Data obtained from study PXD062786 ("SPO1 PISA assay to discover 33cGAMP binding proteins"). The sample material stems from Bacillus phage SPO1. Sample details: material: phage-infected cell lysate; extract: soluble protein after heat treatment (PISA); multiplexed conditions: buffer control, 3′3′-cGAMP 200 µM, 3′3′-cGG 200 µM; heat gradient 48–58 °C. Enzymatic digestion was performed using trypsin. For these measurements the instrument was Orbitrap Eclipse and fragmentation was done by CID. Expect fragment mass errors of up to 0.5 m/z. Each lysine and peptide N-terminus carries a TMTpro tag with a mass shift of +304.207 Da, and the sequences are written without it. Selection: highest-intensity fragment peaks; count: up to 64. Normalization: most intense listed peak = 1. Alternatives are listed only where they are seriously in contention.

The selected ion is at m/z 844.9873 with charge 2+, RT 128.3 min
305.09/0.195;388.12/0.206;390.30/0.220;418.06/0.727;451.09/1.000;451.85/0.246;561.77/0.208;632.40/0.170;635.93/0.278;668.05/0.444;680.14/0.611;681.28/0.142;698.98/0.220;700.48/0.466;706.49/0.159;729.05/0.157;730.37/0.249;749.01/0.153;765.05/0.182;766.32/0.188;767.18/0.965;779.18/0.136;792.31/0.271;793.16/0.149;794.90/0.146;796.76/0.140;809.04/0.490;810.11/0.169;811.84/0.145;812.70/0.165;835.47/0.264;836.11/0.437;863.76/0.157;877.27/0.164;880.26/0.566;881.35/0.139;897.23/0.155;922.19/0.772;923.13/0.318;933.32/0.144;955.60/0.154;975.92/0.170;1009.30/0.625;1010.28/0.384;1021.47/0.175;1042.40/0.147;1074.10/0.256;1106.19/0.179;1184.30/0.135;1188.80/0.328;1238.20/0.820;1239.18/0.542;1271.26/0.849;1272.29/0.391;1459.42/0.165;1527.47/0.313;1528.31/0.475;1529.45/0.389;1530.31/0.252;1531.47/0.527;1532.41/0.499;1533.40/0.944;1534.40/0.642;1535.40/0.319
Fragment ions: 418.06: b1; 451.09: y1; 668.05: b3; 680.14: y3; 681.28: y3 isotope; 767.18: b4; 809.04: y4; 810.11: y4 isotope; 836.11: precursor-H2O 2+; 880.26: b5; 881.35: b5 isotope; 922.19: y5; 923.13: y5 isotope; 1009.30: b6; 1010.28: b6 isotope; 1184.30: y7; 1271.26: y8; 1272.29: y8 isotope
Matches:
1) ISYVLENDK (confident)
Calculated mass: 1687.9642 Da; Intensity explained: 42%; Bond coverage: 7 of 8; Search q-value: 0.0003; Observed mass: 1687.960 Da